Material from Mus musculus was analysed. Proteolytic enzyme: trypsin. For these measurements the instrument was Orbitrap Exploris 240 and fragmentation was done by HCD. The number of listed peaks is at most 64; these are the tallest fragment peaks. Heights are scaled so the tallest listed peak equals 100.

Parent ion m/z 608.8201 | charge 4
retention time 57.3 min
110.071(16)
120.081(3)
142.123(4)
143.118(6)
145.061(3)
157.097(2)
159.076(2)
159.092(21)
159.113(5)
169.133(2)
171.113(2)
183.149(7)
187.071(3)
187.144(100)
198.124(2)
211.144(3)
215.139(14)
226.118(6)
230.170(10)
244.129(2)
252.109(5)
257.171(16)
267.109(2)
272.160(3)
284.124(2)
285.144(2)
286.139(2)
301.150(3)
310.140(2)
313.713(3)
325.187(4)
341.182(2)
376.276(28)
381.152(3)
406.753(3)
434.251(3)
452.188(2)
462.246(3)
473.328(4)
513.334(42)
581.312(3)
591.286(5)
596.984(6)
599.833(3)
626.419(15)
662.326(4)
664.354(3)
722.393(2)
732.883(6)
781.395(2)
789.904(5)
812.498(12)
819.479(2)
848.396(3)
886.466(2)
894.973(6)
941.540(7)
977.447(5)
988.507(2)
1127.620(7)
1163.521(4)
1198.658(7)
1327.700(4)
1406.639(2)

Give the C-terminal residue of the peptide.
K = lysine.

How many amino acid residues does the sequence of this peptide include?
Residue count: 19.

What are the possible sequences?
* TLGSVGEPINHEAWEWLHK[TMT6plex], probability 99%

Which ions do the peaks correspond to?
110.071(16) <imm(H)>
120.081(3) <n/a>
142.123(4) <n/a>
143.118(6) <int(LG-CO)>
145.061(3) <int(GS)>
157.097(2) <int(VG)>
159.076(2) <int(GE-CO)>
159.092(21) <imm(W)>
159.113(5) <n/a>
169.133(2) <n/a>
171.113(2) <int(LG)>
183.149(7) <int(PI-CO)>
187.071(3) <int(GE)>
187.144(100) <a2>
198.124(2) <n/a>
211.144(3) <int(PI)>
215.139(14) <b2>
226.118(6) <int(GSV-H2O)>
230.170(10) <tag ion>
244.129(2) <int(GSV)>
252.109(5) <int(NH)>
257.171(16) <y2++>
267.109(2) <int(HE)>
272.160(3) <b3>
284.124(2) <int(GEP)>
285.144(2) <n/a>
286.139(2) <int(VGE)>
301.150(3) <int(GSVG)>
310.140(2) <n/a>
313.713(3) <y3++>
325.187(4) <int(PIN)>
341.182(2) <b4-H2O>
376.276(28) <y1>
381.152(3) <int(NHE)>
406.753(3) <y4++>
434.251(3) <n/a>
452.188(2) <int(NHEA)>
462.246(3) <int(PINH)>
473.328(4) <n/a>
513.334(42) <y2>
581.312(3) <n/a>
591.286(5) <int(PINHE)>
596.984(6) <y12+++>
599.833(3) <y7++>
626.419(15) <y3>
662.326(4) <int(PINHEA)>
664.354(3) <y8++>
722.393(2) <n/a>
732.883(6) <y9++>
781.395(2) <y10-NH3++>
789.904(5) <y10++>
812.498(12) <y4>
819.479(2) <n/a>
848.396(3) <n/a>
886.466(2) <y12-NH3++>
894.973(6) <y12++>
941.540(7) <y5>
977.447(5) <n/a>
988.507(2) <n/a>
1127.620(7) <y6>
1163.521(4) <n/a>
1198.658(7) <y7>
1327.700(4) <y8>
1406.639(2) <n/a>

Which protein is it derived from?
Acetyl-coenzyme A synthetase 2-like, mitochondrial (Acss1, Q99NB1), residues 405 to 423.

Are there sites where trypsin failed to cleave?
There are none.

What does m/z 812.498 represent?
The peak at m/z 812.498 is y4: the last 4 residues (WLHK), charge 1+.